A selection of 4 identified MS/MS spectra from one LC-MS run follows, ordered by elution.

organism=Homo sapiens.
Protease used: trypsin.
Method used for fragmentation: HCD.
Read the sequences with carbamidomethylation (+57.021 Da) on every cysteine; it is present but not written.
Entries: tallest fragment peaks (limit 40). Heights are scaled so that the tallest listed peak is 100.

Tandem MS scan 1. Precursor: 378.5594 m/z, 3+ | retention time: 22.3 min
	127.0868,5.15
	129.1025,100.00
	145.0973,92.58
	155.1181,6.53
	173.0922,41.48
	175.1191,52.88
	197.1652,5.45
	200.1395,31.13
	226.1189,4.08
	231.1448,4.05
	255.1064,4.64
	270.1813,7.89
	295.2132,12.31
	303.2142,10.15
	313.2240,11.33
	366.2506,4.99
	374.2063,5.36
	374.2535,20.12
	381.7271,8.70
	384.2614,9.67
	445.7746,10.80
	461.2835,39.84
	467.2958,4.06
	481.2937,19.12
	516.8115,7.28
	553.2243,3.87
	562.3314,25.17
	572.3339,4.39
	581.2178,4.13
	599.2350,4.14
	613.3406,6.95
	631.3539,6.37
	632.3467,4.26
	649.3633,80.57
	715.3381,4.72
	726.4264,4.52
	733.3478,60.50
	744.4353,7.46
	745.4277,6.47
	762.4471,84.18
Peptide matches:
1. TAAKLSTSAKR | 99%
Mods: none
Mass error: -0.0 ppm
Backbone bonds with an ion: 10 of 10
Organism: Homo sapiens
Measured neutral mass: 1132.656 Da
Assignments:
- 145.0973: a2
- 762.4471: y7
- 649.3633: y6
- 175.1191: y1
- 173.0922: b2
- 461.2835: y4
- 200.1395: internal-AK
- 562.3314: y5
- 374.2535: y3
- 481.2937: y9(2+)
- 313.2240: internal-AKL
- 445.7746: y8(2+)
- 303.2142: y2
- 384.2614: internal-AAKL
- 381.7271: y7(2+)
- 744.4353: y7-18
- 516.8115: y10(2+)
- 745.4277: y7-17
- 631.3539: y6-18
- 226.1189: b3-18
- 467.2958: b5-18
- 231.1448: y4(2+)

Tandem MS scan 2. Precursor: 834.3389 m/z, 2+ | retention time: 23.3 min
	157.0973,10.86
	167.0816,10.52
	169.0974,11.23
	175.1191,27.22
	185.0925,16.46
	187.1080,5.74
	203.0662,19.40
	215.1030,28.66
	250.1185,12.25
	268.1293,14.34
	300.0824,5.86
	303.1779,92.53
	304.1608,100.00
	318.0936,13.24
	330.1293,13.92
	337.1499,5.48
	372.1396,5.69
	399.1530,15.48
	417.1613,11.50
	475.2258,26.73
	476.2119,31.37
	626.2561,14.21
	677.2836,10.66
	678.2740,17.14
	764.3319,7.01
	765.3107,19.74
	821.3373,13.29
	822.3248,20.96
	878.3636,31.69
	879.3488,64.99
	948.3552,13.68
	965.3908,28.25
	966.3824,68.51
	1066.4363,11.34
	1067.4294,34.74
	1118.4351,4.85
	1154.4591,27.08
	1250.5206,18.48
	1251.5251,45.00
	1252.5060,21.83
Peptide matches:
1. VDDSPSTSGGSSDGDQ[Deamidated]R | 99%
Mods: deamidation on Q16
Mass error: +4.7 ppm
Backbone bonds with an ion: 13 of 16
Organism: Homo sapiens
Measured neutral mass: 1666.663 Da
Assignments:
- 304.1608: y2
- 966.3824: y10
- 879.3488: y9
- 1251.5251: y13
- 1067.4294: y11
- 476.2119: y4
- 215.1030: b2
- 175.1191: y1
- 1154.4591: y12
- 822.3248: y8
- 765.3107: y7
- 203.0662: internal-DS
- 678.2740: y6
- 185.0925: internal-SP
- 399.1530: b4-18
- 626.2561: y13(2+)
- 330.1293: b3
- 948.3552: y10-18
- 318.0936: internal-DDS
- 417.1613: b4
- 157.0973: internal-SP-28
- 167.0816: internal-SP-18
- 300.0824: internal-DDS-18
- 187.1080: a2

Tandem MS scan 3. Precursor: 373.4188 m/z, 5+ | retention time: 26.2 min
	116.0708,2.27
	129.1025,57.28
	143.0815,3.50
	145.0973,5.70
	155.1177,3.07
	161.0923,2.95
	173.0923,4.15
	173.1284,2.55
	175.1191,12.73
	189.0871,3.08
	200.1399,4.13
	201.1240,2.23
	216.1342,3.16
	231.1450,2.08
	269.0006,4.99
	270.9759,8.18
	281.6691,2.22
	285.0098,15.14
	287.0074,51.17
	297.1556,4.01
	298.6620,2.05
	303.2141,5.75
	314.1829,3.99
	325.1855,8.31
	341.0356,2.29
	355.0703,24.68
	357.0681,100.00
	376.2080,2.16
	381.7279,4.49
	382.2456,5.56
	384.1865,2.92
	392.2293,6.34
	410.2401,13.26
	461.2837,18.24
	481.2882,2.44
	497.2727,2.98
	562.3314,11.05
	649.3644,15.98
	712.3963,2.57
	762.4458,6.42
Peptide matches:
1. EGKISSKTAAKLSTSAKR | 90%
Mods: none
Mass error: -0.5 ppm
Backbone bonds with an ion: 7 of 17
Organism: Homo sapiens
Measured neutral mass: 1862.058 Da
Assignments:
- 461.2837: y4
- 649.3644: y6
- 410.2401: b4-18
- 175.1191: y1
- 562.3314: y5
- 325.1855: y6(2+)
- 762.4458: y7
- 303.2141: y2
- 381.7279: y7(2+)
- 297.1556: b3-18
- 712.3963: b7-18
- 481.2882: y9(2+)
- 281.6691: y5(2+)
- 231.1450: y4(2+)

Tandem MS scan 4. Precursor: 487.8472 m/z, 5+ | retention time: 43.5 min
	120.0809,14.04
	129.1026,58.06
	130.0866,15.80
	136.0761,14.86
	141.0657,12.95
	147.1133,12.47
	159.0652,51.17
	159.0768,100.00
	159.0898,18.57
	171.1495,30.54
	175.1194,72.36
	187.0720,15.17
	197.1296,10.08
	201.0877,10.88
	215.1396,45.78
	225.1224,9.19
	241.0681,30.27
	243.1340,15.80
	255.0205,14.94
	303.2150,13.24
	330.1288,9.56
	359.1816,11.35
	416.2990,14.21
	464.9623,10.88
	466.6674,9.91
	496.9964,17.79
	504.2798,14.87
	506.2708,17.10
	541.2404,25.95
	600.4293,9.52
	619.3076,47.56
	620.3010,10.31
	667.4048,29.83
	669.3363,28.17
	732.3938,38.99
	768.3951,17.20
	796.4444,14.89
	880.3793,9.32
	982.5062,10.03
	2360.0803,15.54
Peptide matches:
1. DADGRPDKVVAEEAWENHLKR | 90%
Mods: none
Mass error: +0.3 ppm
Backbone bonds with an ion: 6 of 20
Organism: Homo sapiens
Measured neutral mass: 2434.200 Da
Assignments:
- 159.0768: a2
- 175.1194: y1
- 667.4048: y5
- 159.0898: immonium W
- 187.0720: b2
- 796.4444: y6
- 416.2990: y3
- 303.2150: y2
- 330.1288: internal-AEE